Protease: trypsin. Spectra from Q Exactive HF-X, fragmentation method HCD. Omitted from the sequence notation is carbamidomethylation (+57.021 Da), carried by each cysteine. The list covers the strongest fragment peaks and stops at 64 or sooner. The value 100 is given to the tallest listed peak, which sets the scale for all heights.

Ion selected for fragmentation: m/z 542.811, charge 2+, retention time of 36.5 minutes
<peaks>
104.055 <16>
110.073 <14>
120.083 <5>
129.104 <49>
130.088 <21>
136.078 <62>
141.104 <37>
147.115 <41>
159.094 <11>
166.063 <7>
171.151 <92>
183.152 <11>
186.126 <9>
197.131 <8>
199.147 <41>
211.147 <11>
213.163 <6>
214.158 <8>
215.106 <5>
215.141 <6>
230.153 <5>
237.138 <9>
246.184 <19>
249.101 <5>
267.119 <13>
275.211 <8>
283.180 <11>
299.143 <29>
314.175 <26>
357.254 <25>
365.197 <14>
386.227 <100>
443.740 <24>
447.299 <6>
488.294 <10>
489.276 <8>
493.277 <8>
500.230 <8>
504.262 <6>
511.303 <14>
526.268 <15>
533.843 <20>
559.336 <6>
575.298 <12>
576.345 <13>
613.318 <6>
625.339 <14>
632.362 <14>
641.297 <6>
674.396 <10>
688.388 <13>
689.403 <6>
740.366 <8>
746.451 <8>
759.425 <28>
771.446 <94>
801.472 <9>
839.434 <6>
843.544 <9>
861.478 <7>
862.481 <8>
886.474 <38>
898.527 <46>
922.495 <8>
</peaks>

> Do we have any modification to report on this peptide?
Nope.

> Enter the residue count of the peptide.
10 residues.

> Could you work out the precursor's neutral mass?
It comes to 1083.607 Da, via (m/z − 1.00728) × 2.

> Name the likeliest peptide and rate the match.
  VVDPGKNEVK [99%]

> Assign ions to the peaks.
129.104 y1-H2O
130.088 y1-NH3
147.115 y1
171.151 a2
186.126 GK internal
199.147 b2
215.106 VD internal
246.184 y2
283.180 PGK internal
314.175 b3
386.227 y7 2+
443.740 y8 2+
489.276 y4
493.277 y9 2+
526.268 PGKNE internal
625.339 PGKNEV internal
674.396 y6
771.446 y7
839.434 b8
886.474 y8

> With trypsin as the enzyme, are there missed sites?
missed=1; after K6.

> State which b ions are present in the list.
b2, b3 and b8.

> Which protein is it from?
ParM/StbA family protein (MX635_02520, A0AAW8R697, Carnobacterium divergens), residues 5 to 14; number of other genes with the same peptide: 2.

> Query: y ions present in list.
y1, y2, y4, y6, y7, y8 and y9.